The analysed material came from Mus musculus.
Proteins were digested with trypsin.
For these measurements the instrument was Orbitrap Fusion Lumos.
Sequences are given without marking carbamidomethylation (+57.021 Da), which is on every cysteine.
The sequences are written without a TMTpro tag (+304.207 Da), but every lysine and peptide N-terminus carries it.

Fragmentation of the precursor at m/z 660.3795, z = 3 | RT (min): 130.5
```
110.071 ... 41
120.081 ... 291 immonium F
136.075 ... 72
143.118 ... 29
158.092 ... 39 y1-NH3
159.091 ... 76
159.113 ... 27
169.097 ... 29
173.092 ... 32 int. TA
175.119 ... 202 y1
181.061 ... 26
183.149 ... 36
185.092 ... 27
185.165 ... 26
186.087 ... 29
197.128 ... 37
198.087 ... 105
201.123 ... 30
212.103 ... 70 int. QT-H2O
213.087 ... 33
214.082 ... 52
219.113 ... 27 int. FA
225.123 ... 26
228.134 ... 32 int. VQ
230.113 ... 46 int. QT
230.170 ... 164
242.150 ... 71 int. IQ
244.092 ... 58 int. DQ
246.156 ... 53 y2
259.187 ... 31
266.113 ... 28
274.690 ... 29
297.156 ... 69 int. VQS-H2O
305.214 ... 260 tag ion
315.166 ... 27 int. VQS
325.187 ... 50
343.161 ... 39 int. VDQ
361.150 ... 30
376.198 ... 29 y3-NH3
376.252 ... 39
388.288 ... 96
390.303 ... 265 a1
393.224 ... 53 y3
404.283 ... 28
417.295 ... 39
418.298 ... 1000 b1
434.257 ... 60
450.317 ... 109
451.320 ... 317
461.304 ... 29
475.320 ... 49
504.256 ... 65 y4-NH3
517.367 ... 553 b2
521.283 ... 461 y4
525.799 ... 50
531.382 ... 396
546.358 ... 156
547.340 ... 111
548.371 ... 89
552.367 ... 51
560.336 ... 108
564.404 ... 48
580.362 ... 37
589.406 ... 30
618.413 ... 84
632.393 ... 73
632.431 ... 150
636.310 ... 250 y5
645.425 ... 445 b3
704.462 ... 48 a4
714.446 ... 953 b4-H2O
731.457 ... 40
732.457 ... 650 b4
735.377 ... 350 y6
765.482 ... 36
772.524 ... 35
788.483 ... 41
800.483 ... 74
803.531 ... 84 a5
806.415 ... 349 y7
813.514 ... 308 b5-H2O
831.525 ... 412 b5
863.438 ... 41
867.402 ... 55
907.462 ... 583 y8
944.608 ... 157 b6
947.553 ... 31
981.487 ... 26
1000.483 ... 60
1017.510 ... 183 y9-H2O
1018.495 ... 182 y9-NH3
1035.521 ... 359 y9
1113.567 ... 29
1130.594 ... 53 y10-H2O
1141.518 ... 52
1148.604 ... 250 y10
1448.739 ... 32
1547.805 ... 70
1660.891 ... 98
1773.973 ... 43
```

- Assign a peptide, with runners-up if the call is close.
  IVQSVIQTAVDQFAR (very strong, 99%)